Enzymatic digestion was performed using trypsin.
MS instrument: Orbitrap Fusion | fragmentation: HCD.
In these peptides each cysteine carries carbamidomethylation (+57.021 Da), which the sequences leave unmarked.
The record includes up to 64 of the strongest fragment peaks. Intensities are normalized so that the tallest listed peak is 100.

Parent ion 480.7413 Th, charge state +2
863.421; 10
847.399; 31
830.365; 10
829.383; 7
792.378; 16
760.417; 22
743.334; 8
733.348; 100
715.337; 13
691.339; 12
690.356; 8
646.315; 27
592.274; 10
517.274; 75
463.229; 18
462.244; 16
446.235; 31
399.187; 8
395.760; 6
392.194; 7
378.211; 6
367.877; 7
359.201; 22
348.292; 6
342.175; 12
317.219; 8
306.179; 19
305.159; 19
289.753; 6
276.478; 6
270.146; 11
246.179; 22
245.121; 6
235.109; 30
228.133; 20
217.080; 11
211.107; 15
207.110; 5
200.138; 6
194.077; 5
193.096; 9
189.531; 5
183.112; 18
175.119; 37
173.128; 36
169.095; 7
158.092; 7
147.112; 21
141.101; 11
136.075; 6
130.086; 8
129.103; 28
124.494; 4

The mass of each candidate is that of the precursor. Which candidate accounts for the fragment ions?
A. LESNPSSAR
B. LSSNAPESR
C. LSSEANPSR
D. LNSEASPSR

D: LNSEASPSR. Matching the b and y ions to the spectrum gives 4 for A, 2 for B, 3 for C and 8 for D.

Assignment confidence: almost certain
Identified fragments:
158.092 → y1-NH3
175.119 → y1
200.138 → a2
211.107 → b2-NH3
217.080 → SE internal
228.133 → b2
245.121 → y2-NH3
342.175 → y3-NH3
359.201 → y3
446.235 → y4
517.274 → y5
646.315 → y6
715.337 → y7-H2O
733.348 → y7
829.383 → y8-H2O
830.365 → y8-NH3
847.399 → y8